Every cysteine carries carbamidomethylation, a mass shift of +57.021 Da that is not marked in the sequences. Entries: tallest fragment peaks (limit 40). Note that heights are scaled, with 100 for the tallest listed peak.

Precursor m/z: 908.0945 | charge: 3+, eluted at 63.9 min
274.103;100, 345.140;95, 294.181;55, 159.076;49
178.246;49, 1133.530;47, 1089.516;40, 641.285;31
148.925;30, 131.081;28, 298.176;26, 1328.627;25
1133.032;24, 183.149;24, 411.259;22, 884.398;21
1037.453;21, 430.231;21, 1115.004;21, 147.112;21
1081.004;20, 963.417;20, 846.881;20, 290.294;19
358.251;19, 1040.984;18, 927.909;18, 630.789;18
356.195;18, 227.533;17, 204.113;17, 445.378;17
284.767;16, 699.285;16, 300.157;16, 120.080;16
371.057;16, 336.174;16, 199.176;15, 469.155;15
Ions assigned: 147.112 y1 +K; 294.181 y2 +F; 1328.627 y12; 927.909 y16++; 1040.984 y18++ +LI; 1089.516 y19++ +P; 1133.032 y20++ +S; 159.076 b2 +SA; 274.103 b3 +D; 345.140 b4 +A; 1081.004 y19-NH3++; 131.081 a2; 298.176 internal ISP; 300.157 internal DAI; 411.259 internal ISPL; 120.080 immonium F; 1133.530 y20++ isotope
Peptide candidates: {"SADAISPLIYPDLMNDNGFATALFK and a calcium ion in place of two protons (+37.947 Da), position not fixed by the fragments": "possible"}

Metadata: The sample under study is from Prevotella intermedia ATCC 25611 = DSM 20706. The sample was digested using trypsin. Recorded on Orbitrap Fusion Lumos.